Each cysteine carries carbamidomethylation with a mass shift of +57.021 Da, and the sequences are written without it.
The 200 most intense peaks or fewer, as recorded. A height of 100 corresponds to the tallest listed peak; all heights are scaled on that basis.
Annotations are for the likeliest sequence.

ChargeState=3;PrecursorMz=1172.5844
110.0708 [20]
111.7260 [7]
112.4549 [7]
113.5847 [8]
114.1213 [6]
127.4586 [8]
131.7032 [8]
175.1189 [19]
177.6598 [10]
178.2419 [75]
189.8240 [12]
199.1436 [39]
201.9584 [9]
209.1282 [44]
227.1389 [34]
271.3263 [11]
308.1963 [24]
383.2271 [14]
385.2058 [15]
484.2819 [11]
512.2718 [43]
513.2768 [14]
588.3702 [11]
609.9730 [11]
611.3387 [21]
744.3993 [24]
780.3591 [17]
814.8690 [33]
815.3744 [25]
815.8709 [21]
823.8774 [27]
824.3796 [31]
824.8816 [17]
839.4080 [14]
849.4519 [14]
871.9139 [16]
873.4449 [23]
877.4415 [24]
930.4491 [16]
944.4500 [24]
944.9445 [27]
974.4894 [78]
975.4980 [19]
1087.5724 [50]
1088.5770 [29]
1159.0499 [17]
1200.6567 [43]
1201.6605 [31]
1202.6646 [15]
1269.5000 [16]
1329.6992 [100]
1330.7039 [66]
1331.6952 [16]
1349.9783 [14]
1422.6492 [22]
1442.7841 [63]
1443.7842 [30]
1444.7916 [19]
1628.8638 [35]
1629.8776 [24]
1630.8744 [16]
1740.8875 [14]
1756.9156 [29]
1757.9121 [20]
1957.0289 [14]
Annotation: 110.0708: imm H; 175.1189: y1; 199.1436: a2; 209.1282: b2-H2O; 227.1389: b2; 308.1963: b3-H2O; 383.2271: b4; 385.2058: int(VGEV); 512.2718: b5; 513.2768: b5 isotope; 611.3387: b6; 744.3993: y6; 780.3591: b14 2+; 814.8690: b15-H2O 2+; 815.3744: b15-H2O 2+ isotope; 815.8709: b15-H2O 2+ 2nd isotope; 823.8774: b15 2+; 824.3796: b15 2+ isotope; 824.8816: b15 2+ 2nd isotope; 873.4449: y7; 877.4415: b8; 944.4500: b17 2+; 944.9445: b17 2+ isotope; 974.4894: b9; 975.4980: b9 isotope; 1087.5724: y9; 1088.5770: y9 isotope; 1200.6567: y10; 1201.6605: y10 isotope; 1202.6646: y10 2nd isotope; 1329.6992: y11; 1330.7039: y11 isotope; 1422.6492: b13; 1442.7841: y12; 1443.7842: y12 isotope; 1444.7916: y12 2nd isotope; 1628.8638: y13; 1629.8776: y13 isotope; 1630.8744: y13 2nd isotope; 1756.9156: y14; 1757.9121: y14 isotope; 1957.0289: y16
Suggested sequence: (+26.02)-VTVGEVEHPM(+15.99)TEAHSIQWIELITENNEVLR
Conf.: 85%
Mods: an acetaldehyde adduct on the N-terminus and oxidation on M10 | Calculated mass: 3514.7402 Da | Error: -2.5 ppm | Share of listed intensity explained: 79% | Backbone bonds with an ion: 18 of 29 | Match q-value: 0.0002 | Observed mass: 3514.731 Da

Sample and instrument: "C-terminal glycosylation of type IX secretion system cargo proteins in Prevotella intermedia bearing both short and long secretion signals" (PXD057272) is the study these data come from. Source organism: Prevotella intermedia ATCC 25611 = DSM 20706. Sample details: strain: ATCC 25611; medium: brain-heart infusion and tryptic soy broth with hemin, vitamin K and cysteine; time: 24 h growth. For digestion, trypsin was used. Instrument of acquisition: Orbitrap Fusion Lumos.